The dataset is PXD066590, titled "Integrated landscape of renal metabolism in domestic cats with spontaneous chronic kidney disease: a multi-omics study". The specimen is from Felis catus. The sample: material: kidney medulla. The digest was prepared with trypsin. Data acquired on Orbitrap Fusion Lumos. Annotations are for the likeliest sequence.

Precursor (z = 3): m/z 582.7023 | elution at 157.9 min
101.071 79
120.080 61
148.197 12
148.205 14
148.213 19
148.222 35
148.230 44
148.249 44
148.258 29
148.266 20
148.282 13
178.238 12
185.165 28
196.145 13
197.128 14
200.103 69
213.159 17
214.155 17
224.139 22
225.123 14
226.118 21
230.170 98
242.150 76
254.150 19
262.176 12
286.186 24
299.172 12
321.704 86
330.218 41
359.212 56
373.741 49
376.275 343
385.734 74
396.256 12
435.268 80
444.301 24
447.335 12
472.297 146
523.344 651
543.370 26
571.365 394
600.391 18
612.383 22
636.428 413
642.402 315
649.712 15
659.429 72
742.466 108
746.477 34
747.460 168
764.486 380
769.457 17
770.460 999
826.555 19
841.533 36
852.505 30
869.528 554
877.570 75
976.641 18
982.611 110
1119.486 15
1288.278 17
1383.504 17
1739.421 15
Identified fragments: Imm-Q at 101.071, Imm-F at 120.080, int IV-CO at 185.165, int AQ at 200.103, int IV at 213.159, int IQ-CO at 214.155, tag ion at 230.170, int IQ at 242.150, y2++ at 262.176, int VAQ at 299.172, b1 at 359.212, y1 at 376.275, a2 at 444.301, b2 at 472.297, y2 at 523.344, a3 at 543.370, b3 at 571.365, y3 at 636.428, b4 at 642.402, a5 at 742.466, y4-H2O at 746.477, y4-NH3 at 747.460, y4 at 764.486, b5 at 770.460, a6 at 841.533, b6-NH3 at 852.505, b6 at 869.528, y5 at 877.570, y6 at 976.641, b7 at 982.611
Best hit: (+229.16)-EIVAQVIQLFK(+229.16), probability 0.99
PTMs: a TMT 6/10/11-plex tag on the N-terminus and a TMT 6/10/11-plex tag on K11
Chemical formula: C77[13C]8H142N16[15N]2O20
Calculated monoisotopic mass: 1745.0857 Da
Precursor error: -0.4 ppm
Share of listed intensity explained: 85%
Backbone bonds with an ion: 10 of 10
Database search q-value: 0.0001
Source protein: Hydroxylysine kinase (HYKK, A0ABI7XHB0)
Position in protein: 211-221
Protein's organism: Felis catus
Precursor neutral mass: 1745.085 Da
Residues the ladder does not order: none